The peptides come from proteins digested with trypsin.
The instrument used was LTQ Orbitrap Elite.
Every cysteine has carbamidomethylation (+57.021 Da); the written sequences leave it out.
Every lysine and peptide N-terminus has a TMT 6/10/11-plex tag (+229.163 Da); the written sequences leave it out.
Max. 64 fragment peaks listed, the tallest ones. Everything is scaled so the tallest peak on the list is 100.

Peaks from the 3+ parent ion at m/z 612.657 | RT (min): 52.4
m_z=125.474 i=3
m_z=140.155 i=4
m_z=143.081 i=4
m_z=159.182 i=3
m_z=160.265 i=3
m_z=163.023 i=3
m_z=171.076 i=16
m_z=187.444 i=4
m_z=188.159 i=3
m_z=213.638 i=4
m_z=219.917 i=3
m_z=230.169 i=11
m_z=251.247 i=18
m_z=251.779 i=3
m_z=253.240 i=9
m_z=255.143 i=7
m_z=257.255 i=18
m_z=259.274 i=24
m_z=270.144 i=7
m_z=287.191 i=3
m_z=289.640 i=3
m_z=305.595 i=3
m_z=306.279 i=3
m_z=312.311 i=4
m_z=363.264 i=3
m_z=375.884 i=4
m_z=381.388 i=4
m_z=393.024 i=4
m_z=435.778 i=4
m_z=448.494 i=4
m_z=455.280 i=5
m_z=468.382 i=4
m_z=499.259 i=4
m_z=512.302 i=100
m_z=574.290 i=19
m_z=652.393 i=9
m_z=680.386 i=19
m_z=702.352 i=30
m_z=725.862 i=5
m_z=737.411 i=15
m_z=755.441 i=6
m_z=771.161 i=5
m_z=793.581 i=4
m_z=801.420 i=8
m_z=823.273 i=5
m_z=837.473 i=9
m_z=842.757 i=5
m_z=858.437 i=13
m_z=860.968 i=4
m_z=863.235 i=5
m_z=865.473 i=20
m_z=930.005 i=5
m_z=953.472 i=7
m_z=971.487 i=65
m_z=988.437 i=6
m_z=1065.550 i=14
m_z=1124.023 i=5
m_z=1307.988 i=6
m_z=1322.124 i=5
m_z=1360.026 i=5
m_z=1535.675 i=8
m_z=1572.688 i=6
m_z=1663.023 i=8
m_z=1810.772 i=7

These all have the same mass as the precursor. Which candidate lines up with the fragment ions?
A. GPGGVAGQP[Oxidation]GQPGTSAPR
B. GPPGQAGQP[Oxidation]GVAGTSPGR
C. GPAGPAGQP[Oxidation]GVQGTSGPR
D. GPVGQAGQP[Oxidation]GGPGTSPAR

C: GPAGPAGQP[Oxidation]GVQGTSGPR. Match counts for b and y ions: 1 for A, 4 for B, 11 for C and 1 for D.

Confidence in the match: 0.90
Explained peaks: [(143.081, "internal-P[Oxidation]G-CO"), (171.076, "internal-P[Oxidation]G"), (230.169, "tag ion"), (255.143, "y(2)-NH3"), (270.144, "internal-P[Oxidation]GV"), (287.191, "b(1)"), (455.280, "b(3)"), (499.259, "y(5)-H2O"), (512.302, "b(4)"), (574.290, "y(6)"), (652.393, "a(6)"), (680.386, "b(6)"), (702.352, "y(7)"), (737.411, "b(7)"), (801.420, "y(8)"), (837.473, "a(8)"), (858.437, "y(9)"), (865.473, "b(8)"), (953.472, "y(10)-H2O"), (971.487, "y(10)")]